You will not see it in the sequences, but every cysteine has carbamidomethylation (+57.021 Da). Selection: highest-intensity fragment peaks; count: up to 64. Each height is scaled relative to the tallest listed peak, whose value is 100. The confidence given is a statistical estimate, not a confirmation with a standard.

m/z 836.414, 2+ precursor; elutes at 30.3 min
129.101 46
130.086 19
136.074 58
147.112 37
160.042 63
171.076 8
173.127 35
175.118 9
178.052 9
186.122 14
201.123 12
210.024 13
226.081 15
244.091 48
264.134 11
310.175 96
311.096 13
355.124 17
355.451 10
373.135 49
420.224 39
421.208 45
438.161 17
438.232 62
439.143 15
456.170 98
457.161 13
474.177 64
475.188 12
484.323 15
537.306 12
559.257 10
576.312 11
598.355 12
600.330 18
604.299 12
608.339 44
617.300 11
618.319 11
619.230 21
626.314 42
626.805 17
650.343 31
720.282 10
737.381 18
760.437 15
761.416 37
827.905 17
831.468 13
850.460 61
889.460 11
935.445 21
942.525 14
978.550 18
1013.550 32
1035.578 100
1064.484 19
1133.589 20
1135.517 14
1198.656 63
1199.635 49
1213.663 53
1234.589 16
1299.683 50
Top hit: (+27.99)-TNETYGKLEAVQYK 85%
Modified residues: formylation on the N-terminus
Monoisotopic mass: 1670.8152 Da
Intensity explained: 66%
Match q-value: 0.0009
From protein: Cystatin-A (CSTA, P01040)
Fragment annotation:
129.101 → y1-H2O
130.086 → y1-NH3
136.074 → immonium Y
147.112 → y1
186.122 → internal-GK
226.081 → b2-H2O
244.091 → b2
310.175 → y2
355.124 → b3-H2O
373.135 → b3
420.224 → y3-H2O
421.208 → y3-NH3
438.232 → y3
456.170 → b4-H2O
457.161 → b4-NH3
474.177 → b4
537.306 → y4
559.257 → b10-H2O^2
608.339 → y5
619.230 → b5-H2O
650.343 → y11^2
737.381 → y6
827.905 → precursor-NH3^2
850.460 → y7
935.445 → b8
978.550 → y8
1035.578 → y9
1064.484 → b9
1135.517 → b10
1198.656 → y10
1234.589 → b11
1299.683 → y11

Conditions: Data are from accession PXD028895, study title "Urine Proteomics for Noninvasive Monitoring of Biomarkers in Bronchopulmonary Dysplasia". The biological material was derived from Homo sapiens. Enzyme used for proteolysis: trypsin. Spectra were acquired by HCD fragmentation; the instrument was Q Exactive.